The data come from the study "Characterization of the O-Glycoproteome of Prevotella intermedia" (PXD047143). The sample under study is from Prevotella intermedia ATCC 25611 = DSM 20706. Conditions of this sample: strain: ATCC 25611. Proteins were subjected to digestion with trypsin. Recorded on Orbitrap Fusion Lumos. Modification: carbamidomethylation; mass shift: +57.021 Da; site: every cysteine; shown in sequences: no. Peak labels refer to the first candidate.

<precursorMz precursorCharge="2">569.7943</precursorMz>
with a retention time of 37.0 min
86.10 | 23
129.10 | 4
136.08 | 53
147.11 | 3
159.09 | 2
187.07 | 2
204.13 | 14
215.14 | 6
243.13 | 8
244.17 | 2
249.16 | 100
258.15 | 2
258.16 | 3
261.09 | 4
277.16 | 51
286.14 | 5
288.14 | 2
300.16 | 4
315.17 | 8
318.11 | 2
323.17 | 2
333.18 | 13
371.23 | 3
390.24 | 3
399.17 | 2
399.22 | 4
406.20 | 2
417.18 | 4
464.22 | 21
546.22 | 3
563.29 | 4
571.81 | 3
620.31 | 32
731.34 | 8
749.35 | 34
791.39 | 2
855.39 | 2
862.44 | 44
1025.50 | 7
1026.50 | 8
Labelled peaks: y1 +K at 147.11; y2 +G at 204.13; y3 +E at 333.18; y4 +M at 464.22; y5 +V at 563.29; y6 +G at 620.31; y7 +E at 749.35; y8 +I at 862.44; y9 +Y at 1025.50; b2 +LY at 277.16; b3 +I at 390.24; y1-18 at 129.10; y3-18 at 315.17; y7-18 at 731.34; a2 at 249.16; internal-EG at 187.07; internal-IE-28 at 215.14; internal-IE at 243.13; internal-ME at 261.09; internal-EGV at 286.14; internal-GVM at 288.14; internal-IEG at 300.16; internal-MEG at 318.11; internal-IEGV at 399.22; internal-YIE at 406.20; internal-EGVM at 417.18; Imm-L/I at 86.10; Imm-Y at 136.08; y9 isotope at 1026.50
Putative peptide: LYIEGVMEGK
Certainty: 99%
Precursor mass error: +0.0 ppm | Matched intensity: 95% | Bond coverage: 9 of 9 | Neutral mass: 1137.574 Da | Order not fixed by the main ion series: none